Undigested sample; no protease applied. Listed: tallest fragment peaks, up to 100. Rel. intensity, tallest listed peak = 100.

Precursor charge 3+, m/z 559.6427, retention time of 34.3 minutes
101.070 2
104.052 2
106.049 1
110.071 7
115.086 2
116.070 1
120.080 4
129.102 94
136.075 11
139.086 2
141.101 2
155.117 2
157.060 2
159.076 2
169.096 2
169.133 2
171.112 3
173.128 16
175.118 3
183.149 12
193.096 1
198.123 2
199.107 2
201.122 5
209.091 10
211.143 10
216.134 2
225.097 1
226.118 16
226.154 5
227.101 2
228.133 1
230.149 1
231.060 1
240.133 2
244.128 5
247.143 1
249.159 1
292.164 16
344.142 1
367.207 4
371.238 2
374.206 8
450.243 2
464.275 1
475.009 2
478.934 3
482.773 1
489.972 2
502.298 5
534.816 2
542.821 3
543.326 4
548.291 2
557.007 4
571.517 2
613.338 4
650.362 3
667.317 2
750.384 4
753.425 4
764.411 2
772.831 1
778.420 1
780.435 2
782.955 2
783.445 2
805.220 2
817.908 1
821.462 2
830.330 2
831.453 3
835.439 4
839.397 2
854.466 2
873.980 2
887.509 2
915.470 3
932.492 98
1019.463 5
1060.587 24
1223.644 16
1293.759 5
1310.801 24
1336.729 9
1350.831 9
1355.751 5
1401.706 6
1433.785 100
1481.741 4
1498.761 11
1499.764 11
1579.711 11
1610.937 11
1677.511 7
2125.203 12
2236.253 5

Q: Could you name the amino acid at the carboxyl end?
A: That is arginine (R).

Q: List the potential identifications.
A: {"DKPIYKPGQTVQFR": "near certain"}

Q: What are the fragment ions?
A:
101.070 → imm Q
120.080 → imm F
136.075 → imm Y
173.128 → internal TV-CO
175.118 → y1
183.149 → internal PI-CO
201.122 → internal TV
211.143 → internal PI
216.134 → a2
226.118 → b2-H2O
226.154 → internal KP
227.101 → b2-NH3
228.133 → internal VQ
244.128 → b2
292.164 → internal YK
374.206 → internal PIY
450.243 → y3
502.298 → internal KPIY
650.362 → y5
778.420 → y6
835.439 → y7
915.470 → y8-NH3
932.492 → y8
1060.587 → y9
1223.644 → y10
1336.729 → y11
1433.785 → y12

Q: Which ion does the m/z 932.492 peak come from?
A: Peak m/z 932.492 -> y8: the last 8 residues (PGQTVQFR), charge 1+.

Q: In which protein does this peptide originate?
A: Pregnancy zone protein (LOC506828, F1MJK3), residues 129 to 142.